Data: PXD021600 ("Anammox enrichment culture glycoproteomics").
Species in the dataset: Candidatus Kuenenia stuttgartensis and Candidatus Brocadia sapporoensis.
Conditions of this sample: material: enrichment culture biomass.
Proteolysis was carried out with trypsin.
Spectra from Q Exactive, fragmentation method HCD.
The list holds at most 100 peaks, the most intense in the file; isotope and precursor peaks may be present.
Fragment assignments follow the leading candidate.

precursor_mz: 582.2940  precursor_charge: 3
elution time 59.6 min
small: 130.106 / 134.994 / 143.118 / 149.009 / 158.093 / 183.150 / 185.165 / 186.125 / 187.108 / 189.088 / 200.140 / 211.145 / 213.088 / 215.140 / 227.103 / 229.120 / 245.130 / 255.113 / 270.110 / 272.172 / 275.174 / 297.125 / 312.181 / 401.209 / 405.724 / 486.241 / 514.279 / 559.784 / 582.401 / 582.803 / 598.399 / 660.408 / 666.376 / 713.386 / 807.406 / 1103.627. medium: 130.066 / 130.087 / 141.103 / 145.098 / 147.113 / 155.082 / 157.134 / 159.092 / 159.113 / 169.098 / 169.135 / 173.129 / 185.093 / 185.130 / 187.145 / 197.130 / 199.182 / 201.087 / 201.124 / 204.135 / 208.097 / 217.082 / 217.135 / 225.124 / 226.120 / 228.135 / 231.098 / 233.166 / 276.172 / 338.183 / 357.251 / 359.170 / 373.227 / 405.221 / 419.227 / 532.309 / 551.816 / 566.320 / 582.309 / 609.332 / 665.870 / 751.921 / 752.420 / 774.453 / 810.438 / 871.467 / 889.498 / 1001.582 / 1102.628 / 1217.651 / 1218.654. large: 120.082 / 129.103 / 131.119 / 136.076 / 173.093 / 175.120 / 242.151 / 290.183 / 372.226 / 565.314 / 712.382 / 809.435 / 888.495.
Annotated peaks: 120.082 is imm(F); 136.076 is imm(Y); 809.435 is y6; 175.120 is y1; 565.314 is y4; 712.382 is y5; 810.438 is y6 isotope; 405.221 is y6 2+; 338.183 is y2; 566.320 is y4 isotope; 276.172 is b2; 158.093 is y1-NH3; 713.386 is y5 isotope; 405.724 is y6 2+ isotope
Call: FKTETEAEPFNIYR
Probability: 90%
Could also be: none
Formula: C80H117N19O25 | Intensity explained: 25% | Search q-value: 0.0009 | Protein's organism: Kuenenia stuttgartiensis | Precursor neutral mass: 1743.860 Da